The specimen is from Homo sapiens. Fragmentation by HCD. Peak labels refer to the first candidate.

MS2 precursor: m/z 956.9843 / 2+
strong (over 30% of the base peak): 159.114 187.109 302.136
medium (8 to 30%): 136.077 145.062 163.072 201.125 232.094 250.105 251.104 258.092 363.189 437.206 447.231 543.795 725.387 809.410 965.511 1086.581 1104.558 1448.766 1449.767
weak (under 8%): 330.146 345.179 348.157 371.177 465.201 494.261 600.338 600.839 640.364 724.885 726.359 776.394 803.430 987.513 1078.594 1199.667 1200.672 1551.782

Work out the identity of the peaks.
302.14 is b3+, 159.11 is a2+, 187.11 is b2+, 232.09 is y3-H2O+, 251.10 is internal-SY, 1449.77 is y13+ isotope, 136.08 is Imm-Y, 1448.77 is y13+, 145.06 is y2-H2O+, 437.21 is a4+, 1104.56 is b9+, 201.13 is internal-LS, 250.11 is y3+, 965.51 is y9+, 258.09 is internal-PC(cam), 363.19 is y4+, 809.41 is y8+, 725.39 is y13++ isotope, 163.07 is y2+, 345.18 is y4-H2O+, 371.18 is internal-PC(cam)L, 348.16 is internal-PSY, 465.20 is b4+, 1078.59 is y10+, 330.15 is internal-PSY-H2O, 640.36 is internal-PC(cam)LLR, 726.36 is b12++, 724.89 is y13++

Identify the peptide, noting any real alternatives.
SVDYPC(cam)LLRPSYVLSGS
Match probability: 0.99

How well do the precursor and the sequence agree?
The calculated m/z is 956.9773, so the error is +7.3 ppm.

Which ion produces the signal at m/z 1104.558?
At m/z 1104.558: b9+, corresponding to the first 9 residues (SVDYPCLLR), charge 1+.

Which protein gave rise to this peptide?
Carbamoyl-phosphate synthase [ammonia], mitochondrial (CPS1, P31327), residues 1121 to 1137.